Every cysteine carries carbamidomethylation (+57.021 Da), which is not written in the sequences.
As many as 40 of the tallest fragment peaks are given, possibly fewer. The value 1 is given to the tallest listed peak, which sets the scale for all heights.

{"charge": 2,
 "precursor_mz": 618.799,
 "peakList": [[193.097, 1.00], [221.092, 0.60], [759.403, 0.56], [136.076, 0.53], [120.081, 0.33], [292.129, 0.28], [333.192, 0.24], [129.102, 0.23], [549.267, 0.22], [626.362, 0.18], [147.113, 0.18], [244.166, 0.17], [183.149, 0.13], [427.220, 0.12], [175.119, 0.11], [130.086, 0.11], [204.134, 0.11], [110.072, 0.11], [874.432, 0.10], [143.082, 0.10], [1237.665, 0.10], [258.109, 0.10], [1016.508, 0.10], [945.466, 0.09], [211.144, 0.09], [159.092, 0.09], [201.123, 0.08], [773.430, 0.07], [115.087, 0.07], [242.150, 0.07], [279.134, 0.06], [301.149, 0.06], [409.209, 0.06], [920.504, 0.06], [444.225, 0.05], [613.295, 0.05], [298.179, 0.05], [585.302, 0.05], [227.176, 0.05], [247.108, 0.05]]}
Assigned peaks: 147.113: y1 +K, 333.192: y2 +W, 549.267: y4 +SE, 759.403: y6 +PI, 874.432: y7 +D, 945.466: y8 +A, 1016.508: y9 +A, 221.092: b2 +GY, 292.129: b3 +A, 129.102: y1-H2O, 130.086: y1-NH3, 444.225: y3-H2O, 193.097: a2, 115.087: int(AA-CO), 143.082: int(AA), 183.149: int(PI-CO), 201.123: int(IS), 211.144: int(PI), 258.109: int(AAD), 427.220: int(PISE), 613.295: int(PISEW), 136.076: immonium Y, 159.092: immonium W
Candidate peptides:
#1 GYAADPISEWK	99%
Monoisotopic mass: 1235.5823 Da | Bond coverage: 7 of 10 | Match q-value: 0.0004 | Taxon: Spodoptera frugiperda | Measured neutral mass: 1235.583 Da | Order taken from the database: G1-Y2, P6-I7, S8-E9

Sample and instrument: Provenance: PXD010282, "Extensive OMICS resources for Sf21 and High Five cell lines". The study's record names Spodoptera frugiperda and Trichoplusia ni. Proteins were digested with trypsin. The software merged each recognised isotope cluster into one peak at charge 1.